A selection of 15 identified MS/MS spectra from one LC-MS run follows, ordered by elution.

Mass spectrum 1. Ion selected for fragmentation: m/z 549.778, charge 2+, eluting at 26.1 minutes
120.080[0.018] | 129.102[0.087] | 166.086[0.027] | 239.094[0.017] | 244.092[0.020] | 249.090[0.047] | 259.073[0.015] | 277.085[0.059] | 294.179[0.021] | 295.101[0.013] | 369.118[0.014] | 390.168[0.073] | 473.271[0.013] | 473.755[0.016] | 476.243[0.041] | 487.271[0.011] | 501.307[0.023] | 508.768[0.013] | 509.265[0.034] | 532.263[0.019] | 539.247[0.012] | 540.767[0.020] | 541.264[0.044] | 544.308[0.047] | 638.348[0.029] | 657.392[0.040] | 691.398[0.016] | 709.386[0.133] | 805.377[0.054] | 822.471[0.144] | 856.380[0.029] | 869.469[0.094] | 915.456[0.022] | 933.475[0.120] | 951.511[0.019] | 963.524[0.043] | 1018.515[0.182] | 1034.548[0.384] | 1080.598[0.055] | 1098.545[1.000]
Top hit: M(ox)EIAKSEKF
Match probability: 99%
Also possible: nothing close
Mods: oxidation on M1
Cleavages seen: 6 of 8
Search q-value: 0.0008
From protein: Msx2-interacting protein (SPEN, Q96T58)
Stretches of unproven order: K5-E7
Labelled peaks:
parent 1098.545
y7 822.471
y6 709.386
b8 933.475
b8-CH4SO 869.469
b3 390.168
b2 277.085
b7 805.377
a2 249.090
parent-NH3^2 541.264
y5 638.348
y1 166.086
b8-H2O 915.456
y2 294.179
parent-H2O^2 540.767
y8 951.511
F immonium 120.080
b2-H2O 259.073
KSEK internal 473.271

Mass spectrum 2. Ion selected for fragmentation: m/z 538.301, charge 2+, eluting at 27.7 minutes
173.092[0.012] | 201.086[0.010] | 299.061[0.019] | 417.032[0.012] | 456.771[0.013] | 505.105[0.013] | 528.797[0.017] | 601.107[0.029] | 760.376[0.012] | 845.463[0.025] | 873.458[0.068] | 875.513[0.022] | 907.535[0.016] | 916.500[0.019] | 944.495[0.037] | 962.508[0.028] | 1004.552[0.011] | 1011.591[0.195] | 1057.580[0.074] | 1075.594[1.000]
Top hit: AEQM(ox)RKIAL
Match probability: 90%
Also possible: nothing close
Mods: oxidation on M4
Cleavages seen: 5 of 8
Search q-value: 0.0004
From protein: Sequestosome-1 (SQSTM1, Q13501)
Stretches of unproven order: Q3-K6
Labelled peaks:
parent 1075.594
b7 873.458
b8 944.495
a7 845.463
y7 875.513
a8 916.500
a2 173.092
b6 760.376
y8 1004.552
b2 201.086

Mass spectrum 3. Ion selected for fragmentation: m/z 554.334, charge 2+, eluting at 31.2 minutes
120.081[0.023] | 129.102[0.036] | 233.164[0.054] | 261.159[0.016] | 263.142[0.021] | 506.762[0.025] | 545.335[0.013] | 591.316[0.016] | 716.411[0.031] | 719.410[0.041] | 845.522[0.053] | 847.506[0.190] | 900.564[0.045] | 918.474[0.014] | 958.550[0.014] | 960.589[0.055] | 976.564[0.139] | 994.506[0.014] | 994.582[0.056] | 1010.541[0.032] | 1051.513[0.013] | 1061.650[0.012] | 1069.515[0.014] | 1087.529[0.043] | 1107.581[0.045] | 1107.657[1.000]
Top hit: FLKKKAEML
Match probability: 99%
Also possible: nothing close
Mods: none
Cleavages seen: 6 of 8
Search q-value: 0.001
From protein: DNA mismatch repair protein Mlh1 (MLH1, P40692)
Stretches of unproven order: K5-E7
Labelled peaks:
parent 1107.657
y7 847.506
b8 976.564
y8 960.589
a2 233.164
b7 845.522
y6 719.410
F immonium 120.081
y2 263.142
y5 591.316
b2 261.159
b8-H2O 958.550

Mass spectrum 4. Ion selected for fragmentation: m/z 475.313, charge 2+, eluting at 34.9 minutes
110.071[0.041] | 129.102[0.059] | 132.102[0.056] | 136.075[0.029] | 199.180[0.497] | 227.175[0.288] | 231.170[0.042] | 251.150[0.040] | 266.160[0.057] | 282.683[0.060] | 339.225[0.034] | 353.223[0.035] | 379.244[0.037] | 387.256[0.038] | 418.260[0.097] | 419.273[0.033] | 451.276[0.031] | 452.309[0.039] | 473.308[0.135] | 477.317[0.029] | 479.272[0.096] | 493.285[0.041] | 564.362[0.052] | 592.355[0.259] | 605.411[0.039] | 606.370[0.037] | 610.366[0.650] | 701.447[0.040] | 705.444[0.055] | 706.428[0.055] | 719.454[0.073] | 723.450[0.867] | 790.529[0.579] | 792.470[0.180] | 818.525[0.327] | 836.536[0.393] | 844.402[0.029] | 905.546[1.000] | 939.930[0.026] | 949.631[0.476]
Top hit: LLIHKNVL
Match probability: 99%
Also possible: nothing close
Mods: none
Cleavages seen: 7 of 7
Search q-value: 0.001
From protein: E3 ubiquitin-protein ligase DZIP3 (DZIP3, Q86Y13)
Stretches of unproven order: none
Labelled peaks:
y6 723.450
y5 610.366
a7 790.529
a2 199.180
y7 836.536
b7 818.525
b2 227.175
y4 473.308
HKNV internal 479.272
b6 719.454
HK internal 266.160
y1 132.102
y6-NH3 706.428
y2 231.170
IHKN internal 493.285
H immonium 110.071
IH internal 251.150
b6-H2O 701.447
b5 605.411
IHK internal 379.244
b4 477.317

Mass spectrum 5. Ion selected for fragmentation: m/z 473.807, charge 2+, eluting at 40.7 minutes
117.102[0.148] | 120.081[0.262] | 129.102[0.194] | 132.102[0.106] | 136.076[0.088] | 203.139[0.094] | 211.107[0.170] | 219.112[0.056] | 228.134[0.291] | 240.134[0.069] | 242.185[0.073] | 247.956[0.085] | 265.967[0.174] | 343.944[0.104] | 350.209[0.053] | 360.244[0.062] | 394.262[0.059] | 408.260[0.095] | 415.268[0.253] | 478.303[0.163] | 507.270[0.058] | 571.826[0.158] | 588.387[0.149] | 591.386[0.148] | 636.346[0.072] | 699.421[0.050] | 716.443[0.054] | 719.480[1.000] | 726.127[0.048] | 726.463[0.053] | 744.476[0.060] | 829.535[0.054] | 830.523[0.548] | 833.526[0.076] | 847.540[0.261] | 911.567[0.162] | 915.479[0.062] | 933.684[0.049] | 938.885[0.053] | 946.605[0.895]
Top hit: VQKLKFAL
Match probability: 99%
Also possible: nothing close
Mods: none
Cleavages seen: 7 of 7
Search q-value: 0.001
From protein: Copine-2 (CPNE2, Q96FN4)
Stretches of unproven order: none
Labelled peaks:
y6 719.480
parent 946.605
b2 228.134
F immonium 120.081
y7 847.540
b2-NH3 211.107
y4 478.303
y5 591.386
y1 132.102
b7^2 408.260
y2 203.139
KL internal 242.185
y6^2 360.244
b6 744.476
FA internal 219.112
b6-H2O 726.463
y3 350.209

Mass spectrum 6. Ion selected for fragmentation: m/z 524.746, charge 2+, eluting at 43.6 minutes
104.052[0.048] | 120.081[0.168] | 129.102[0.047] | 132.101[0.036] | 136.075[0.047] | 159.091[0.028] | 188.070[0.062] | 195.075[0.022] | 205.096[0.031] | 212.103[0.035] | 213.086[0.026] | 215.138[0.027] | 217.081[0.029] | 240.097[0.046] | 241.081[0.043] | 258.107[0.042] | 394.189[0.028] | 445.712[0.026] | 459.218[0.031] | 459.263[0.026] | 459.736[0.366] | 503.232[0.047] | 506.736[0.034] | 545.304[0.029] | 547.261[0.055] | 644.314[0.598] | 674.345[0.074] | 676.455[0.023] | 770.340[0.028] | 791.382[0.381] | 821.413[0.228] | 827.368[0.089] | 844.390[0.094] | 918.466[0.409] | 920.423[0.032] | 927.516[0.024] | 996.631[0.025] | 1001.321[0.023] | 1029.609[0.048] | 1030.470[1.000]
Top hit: QEFPREGW
Match probability: 99%
Also possible: nothing close
Mods: none
Cleavages seen: 6 of 7
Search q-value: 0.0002
Stretches of unproven order: R5-E6
Labelled peaks:
y5 644.314
y6 791.382
F immonium 120.081
b7 844.390
b7-NH3 827.368
y4 547.261
b2-H2O 240.097
b2-NH3 241.081
b2 258.107
y7 920.423
y1 205.096
b6-NH3 770.340
W immonium 159.091
b6^2 394.189

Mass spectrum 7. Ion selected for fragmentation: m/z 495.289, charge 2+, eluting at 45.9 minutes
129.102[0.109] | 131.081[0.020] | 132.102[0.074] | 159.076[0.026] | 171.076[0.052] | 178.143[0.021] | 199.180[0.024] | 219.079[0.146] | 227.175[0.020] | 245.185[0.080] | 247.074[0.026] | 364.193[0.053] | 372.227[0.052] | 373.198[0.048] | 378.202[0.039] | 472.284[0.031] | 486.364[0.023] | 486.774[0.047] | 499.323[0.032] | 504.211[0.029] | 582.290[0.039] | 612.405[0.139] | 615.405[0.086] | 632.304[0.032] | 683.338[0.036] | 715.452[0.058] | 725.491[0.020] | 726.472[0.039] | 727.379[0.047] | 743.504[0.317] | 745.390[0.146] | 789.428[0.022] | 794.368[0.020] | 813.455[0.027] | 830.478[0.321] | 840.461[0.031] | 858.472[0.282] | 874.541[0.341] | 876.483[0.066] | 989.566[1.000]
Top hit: DMKEKLLL
Match probability: 99%
Also possible: nothing close
Mods: none
Cleavages seen: 7 of 7
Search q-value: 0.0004
From protein: Rotatin (RTTN, Q86VV8)
Stretches of unproven order: none
Labelled peaks:
parent 989.566
y7 874.541
a7 830.478
y6 743.504
b7 858.472
b6 745.390
a2 219.079
y5 615.405
y2 245.185
y1 132.102
b6-H2O^2 364.193
b6^2 373.198
parent-NH3^2 486.774
b6-H2O 727.379
y6-NH3 726.472
b5 632.304
KEKL internal 499.323
b7-H2O 840.461
b4 504.211
b2 247.074
y4 486.364
y2-H2O 227.175
y6-H2O 725.491

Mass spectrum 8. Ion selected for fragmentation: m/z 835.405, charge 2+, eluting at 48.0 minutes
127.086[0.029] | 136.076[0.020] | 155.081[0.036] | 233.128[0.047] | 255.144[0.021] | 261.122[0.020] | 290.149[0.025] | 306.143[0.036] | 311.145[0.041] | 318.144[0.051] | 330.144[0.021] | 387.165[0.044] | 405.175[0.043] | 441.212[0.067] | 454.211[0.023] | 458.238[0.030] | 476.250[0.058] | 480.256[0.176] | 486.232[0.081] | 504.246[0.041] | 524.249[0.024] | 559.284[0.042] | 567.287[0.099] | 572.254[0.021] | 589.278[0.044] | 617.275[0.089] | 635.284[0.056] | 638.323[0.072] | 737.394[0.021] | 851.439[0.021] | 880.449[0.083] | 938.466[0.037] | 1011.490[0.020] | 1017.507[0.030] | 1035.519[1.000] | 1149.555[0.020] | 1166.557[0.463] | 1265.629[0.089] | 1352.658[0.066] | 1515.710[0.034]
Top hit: GPYSVMPSNVASPQVH
Match probability: 99%
Also possible: nothing close
Mods: none
Cleavages seen: 12 of 15
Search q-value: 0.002
From protein: Pericentriolar material 1 protein (PCM1, Q15154)
Stretches of unproven order: G1-P2, P13-Q14, V15-H16
Labelled peaks:
y10 1035.519
y11 1166.557
y4 480.256
y5 567.287
b6-H2O 617.275
y12 1265.629
b5-H2O 486.232
y6 638.323
y13 1352.658
a5 476.250
b6 635.284
b3 318.144
PY-CO internal 233.128
b4-H2O 387.165
b4 405.175
b5 504.246
y9 938.466
b2 155.081
y14 1515.710
y10-H2O 1017.507
a2 127.086
a3 290.149
y8 851.439
y7 737.394
y2 255.144
Y immonium 136.076
PY internal 261.122

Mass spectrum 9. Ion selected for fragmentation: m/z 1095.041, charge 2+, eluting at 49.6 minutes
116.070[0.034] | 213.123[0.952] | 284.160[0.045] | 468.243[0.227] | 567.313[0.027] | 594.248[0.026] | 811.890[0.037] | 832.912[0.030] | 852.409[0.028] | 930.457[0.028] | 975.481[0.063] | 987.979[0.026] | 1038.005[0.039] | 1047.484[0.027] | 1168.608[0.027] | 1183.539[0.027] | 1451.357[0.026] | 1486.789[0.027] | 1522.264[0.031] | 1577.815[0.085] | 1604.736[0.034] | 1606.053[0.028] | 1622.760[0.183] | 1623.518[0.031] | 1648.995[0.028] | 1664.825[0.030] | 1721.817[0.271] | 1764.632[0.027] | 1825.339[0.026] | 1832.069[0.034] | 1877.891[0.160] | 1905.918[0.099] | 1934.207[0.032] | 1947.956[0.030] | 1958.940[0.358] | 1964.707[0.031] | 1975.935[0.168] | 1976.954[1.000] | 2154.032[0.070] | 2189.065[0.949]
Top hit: GPGPESSPVVVRTDEDVPSAPP
Match probability: 90%
Also possible: nothing close
Mods: none
Cleavages seen: 6 of 21
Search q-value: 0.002
From protein: Receptor-type tyrosine-protein phosphatase S (PTPRS, Q13332)
Stretches of unproven order: G1-S7, P8-D16, P18-S19
Labelled peaks:
b20 1976.954
y2 213.123
parent 2189.065
b20-H2O 1958.940
b17 1721.817
y5 468.243
b16 1622.760
b19 1905.918
y15 1577.815
y3 284.160
b16^2 811.890
y1 116.070
b17-H2O^2 852.409
y6 567.313
b7-H2O 594.248

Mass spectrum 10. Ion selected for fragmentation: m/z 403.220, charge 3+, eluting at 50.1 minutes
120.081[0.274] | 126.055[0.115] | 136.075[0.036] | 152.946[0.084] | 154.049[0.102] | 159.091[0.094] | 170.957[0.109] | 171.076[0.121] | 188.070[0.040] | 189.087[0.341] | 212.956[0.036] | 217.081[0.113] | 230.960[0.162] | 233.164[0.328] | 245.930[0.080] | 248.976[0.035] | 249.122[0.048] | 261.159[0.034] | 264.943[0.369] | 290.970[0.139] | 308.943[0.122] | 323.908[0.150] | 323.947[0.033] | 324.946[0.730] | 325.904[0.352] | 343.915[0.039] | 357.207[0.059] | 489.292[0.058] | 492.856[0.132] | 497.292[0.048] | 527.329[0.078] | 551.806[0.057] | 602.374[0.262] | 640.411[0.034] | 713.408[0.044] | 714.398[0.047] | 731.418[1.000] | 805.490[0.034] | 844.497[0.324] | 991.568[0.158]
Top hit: SEFIELRKW
Match probability: 99%
Also possible: nothing close
Mods: none
Cleavages seen: 5 of 8
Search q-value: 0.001
From protein: SET domain-containing protein 4 (SETD4, Q9NVD3)
Stretches of unproven order: S1-E2, R7-W9
Labelled peaks:
y5 731.418
a2 189.087
FI-CO internal 233.164
y6 844.497
F immonium 120.081
y4 602.374
y7 991.568
b2 217.081
W immonium 159.091
ELRK internal 527.329
y5-H2O^2 357.207
y3 489.292
y8-H2O^2 551.806
y5-H2O 713.408
FI internal 261.159

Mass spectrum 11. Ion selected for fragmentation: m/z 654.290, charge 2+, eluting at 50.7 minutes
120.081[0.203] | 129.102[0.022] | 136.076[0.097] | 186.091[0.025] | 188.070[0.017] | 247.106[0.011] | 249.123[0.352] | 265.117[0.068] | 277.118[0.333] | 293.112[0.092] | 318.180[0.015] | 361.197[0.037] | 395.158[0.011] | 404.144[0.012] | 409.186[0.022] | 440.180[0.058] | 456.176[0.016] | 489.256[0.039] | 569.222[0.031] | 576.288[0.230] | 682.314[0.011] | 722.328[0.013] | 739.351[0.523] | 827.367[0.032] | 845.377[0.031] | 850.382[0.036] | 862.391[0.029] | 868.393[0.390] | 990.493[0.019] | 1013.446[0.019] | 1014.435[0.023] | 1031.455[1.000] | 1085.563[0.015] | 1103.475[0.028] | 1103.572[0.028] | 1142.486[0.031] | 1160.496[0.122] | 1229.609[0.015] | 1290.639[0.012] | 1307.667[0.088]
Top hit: FEYEYSQRW
Match probability: 99%
Also possible: nothing close
Mods: none
Cleavages seen: 8 of 8
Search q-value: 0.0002
From protein: Splicing factor, proline- and glutamine-rich (SFPQ, P23246)
Stretches of unproven order: none
Labelled peaks:
y7 1031.455
y5 739.351
y6 868.393
a2 249.123
b2 277.118
y4 576.288
F immonium 120.081
y8 1160.496
Y immonium 136.076
EY internal 293.112
EY-CO internal 265.117
b3 440.180
y3 489.256
y2 361.197
y6-H2O 850.382
b4 569.222
y8-H2O 1142.486
b8 1103.475
y7-NH3 1014.435
y7-H2O 1013.446
YEY internal 456.176
y5-NH3 722.328

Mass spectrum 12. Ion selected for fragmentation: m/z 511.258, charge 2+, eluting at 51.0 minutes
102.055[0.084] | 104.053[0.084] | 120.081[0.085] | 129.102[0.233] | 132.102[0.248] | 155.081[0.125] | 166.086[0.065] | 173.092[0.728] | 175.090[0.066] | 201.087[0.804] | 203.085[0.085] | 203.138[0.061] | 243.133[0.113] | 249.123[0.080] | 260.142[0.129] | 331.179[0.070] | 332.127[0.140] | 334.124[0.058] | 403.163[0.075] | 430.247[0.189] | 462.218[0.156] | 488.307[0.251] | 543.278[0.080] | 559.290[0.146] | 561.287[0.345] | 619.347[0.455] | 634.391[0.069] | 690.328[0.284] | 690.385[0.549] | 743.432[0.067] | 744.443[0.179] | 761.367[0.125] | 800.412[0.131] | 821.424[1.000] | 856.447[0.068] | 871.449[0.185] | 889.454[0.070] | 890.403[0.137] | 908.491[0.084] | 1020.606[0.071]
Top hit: AEMAMKVEL
Match probability: 99%
Also possible: nothing close
Mods: none
Cleavages seen: 6 of 8
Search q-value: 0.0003
From protein: Medium-chain specific acyl-CoA dehydrogenase, mitochondrial (ACADM, P11310)
Stretches of unproven order: A1-E2, K6-V7
Labelled peaks:
y7 821.424
b2 201.087
a2 173.092
y6 690.385
y5 619.347
y4 488.307
y1 132.102
AMKV internal 430.247
MAMK internal 462.218
b3 332.127
b8 890.403
MK internal 260.142
b7 761.367
y2-H2O 243.133
MA internal 203.085
E immonium 102.055
M immonium 104.053
b4 403.163
AMK internal 331.179
MA-CO internal 175.090
MAM internal 334.124

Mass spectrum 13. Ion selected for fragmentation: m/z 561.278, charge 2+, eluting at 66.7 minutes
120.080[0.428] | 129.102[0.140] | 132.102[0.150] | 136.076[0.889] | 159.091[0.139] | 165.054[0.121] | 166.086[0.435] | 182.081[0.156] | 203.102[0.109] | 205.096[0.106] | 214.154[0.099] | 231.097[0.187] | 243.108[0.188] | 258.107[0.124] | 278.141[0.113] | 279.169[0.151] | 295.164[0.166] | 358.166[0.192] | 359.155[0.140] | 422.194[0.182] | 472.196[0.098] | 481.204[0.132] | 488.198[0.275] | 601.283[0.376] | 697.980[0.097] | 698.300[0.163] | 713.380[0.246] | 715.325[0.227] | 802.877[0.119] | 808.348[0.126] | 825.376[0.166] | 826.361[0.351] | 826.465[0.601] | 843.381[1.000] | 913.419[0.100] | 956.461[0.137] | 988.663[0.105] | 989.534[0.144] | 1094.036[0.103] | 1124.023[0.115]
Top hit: TEQELNQIF
Match probability: 99%
Also possible: nothing close
Mods: none
Cleavages seen: 7 of 8
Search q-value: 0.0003
From protein: Rho guanine nucleotide exchange factor 3 (ARHGEF3, Q9NR81)
Stretches of unproven order: T1-E2
Labelled peaks:
b7 843.381
y1 166.086
F immonium 120.080
b5 601.283
b7-NH3 826.361
b4 488.198
b6 715.325
NQ internal 243.108
b2 231.097
b7-H2O 825.376
b6-NH3 698.300
y2 279.169
b3 359.155
b8 956.461
EQ internal 258.107
a2 203.102

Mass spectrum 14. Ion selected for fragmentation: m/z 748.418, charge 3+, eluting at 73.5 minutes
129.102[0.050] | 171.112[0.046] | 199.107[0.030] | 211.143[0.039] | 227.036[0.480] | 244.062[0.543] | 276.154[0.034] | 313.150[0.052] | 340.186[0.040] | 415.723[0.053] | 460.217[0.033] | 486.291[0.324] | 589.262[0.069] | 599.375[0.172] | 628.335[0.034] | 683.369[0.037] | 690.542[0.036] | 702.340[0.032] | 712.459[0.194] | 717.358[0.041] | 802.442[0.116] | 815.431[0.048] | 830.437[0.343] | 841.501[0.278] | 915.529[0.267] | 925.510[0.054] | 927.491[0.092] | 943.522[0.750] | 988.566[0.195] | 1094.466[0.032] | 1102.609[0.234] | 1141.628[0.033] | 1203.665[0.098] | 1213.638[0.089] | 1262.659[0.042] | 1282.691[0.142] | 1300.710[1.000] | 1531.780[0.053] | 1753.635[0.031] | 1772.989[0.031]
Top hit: LPTKNEFIPTNFEILPLEK
Match probability: 99%
Also possible: nothing close
Mods: none
Cleavages seen: 12 of 18
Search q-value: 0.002
From protein: Insulin-degrading enzyme (IDE, P14735)
Stretches of unproven order: L1-P2, T3-E6, P16-L17, E18-K19
Labelled peaks:
y11 1300.710
b8 943.522
b7 830.437
y4 486.291
y7 841.501
a8 915.529
y9 1102.609
y8 988.566
y6 712.459
y5 599.375
y11-H2O 1282.691
a7 802.442
y10 1203.665
PTNFE internal 589.262
b8-H2O 925.510
b7^2 415.723
b13 1531.780
PTN internal 313.150
y1-H2O 129.102
PT-CO internal 171.112
PTKNEF internal 717.358
PLE internal 340.186
b2 211.143
b6 683.369
b11^2 628.335
y2 276.154
PTNF internal 460.217
b10 1141.628
PTNFEI internal 702.340
PT internal 199.107

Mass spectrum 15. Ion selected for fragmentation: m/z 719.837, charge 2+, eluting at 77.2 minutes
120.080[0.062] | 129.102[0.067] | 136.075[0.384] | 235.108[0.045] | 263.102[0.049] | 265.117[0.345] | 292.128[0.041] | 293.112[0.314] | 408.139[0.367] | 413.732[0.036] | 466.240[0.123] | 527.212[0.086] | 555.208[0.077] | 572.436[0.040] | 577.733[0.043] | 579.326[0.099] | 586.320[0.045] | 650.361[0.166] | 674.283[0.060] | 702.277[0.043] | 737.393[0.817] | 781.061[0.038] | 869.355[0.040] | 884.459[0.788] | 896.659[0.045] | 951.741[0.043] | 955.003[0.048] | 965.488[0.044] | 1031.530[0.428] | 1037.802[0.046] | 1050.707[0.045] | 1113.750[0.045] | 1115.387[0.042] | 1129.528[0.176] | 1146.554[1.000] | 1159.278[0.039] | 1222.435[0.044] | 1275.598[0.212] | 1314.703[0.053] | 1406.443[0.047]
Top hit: YEDFFSALRQY
Match probability: 99%
Also possible: nothing close
Mods: none
Cleavages seen: 9 of 10
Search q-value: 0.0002
From protein: Dehydrodolichyl diphosphate synthase complex subunit NUS1 (NUS1, Q96E22)
Stretches of unproven order: Q10-Y11
Labelled peaks:
y9 1146.554
y6 737.393
y7 884.459
y8 1031.530
Y immonium 136.075
b3 408.139
a2 265.117
b2 293.112
y10 1275.598
b9 1129.528
y5 650.361
y3 466.240
y4 579.326
a4 527.212
b4 555.208
F immonium 120.080
a5 674.283
DF internal 263.102
FS internal 235.108
b5 702.277
y2-H2O 292.128

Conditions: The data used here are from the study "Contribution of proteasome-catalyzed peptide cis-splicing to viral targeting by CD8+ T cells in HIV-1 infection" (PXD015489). This sample is of Homo sapiens origin. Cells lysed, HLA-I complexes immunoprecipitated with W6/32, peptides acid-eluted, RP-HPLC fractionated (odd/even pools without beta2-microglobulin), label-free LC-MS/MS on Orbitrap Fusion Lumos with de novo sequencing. Sample conditions: strain: C8166; material: T cell line cells; treatment: HIV-1 IIIB infection; extract: HLA class I-bound peptides (W6/32 immunoprecipitation). The peptides were not produced by a protease digestion step. Spectra from Orbitrap Fusion Lumos.